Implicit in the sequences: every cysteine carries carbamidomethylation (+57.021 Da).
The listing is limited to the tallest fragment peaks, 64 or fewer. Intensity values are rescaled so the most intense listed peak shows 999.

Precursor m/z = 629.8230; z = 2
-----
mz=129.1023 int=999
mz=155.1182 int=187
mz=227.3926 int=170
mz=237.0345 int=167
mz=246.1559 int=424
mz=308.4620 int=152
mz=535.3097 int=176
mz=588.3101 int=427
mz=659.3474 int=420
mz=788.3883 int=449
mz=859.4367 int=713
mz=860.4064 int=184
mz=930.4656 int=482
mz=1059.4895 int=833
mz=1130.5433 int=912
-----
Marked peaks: 246.1559 -> y2 | 588.3101 -> y6 | 659.3474 -> y7 | 788.3883 -> y8 | 930.4656 -> y10 | 1130.5433 -> y12
Sequence: KAEAAEAAAAEAR
Est. probability: 0.99
Error: +0.1 ppm | Share of listed intensity explained: 47% | Cleavages seen: 6 of 12

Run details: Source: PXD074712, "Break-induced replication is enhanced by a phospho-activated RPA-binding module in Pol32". Species in the dataset: Escherichia coli and Saccharomyces cerevisiae. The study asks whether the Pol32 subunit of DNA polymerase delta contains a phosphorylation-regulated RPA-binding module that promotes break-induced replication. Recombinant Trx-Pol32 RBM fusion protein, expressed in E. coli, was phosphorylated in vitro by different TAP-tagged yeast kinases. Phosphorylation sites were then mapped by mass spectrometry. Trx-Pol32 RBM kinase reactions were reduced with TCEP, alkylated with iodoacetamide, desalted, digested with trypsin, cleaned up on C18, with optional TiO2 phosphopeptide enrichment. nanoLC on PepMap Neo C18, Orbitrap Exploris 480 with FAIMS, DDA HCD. Experimental condition: material: recombinant Trx-Pol32 RBM (aa 248-264) fusion protein expressed in E. coli; treatment: in vitro kinase reaction with TAP-tagged Cdc5. The sample was digested using trypsin. MS2 spectra: HCD, acquired on Orbitrap Exploris 480.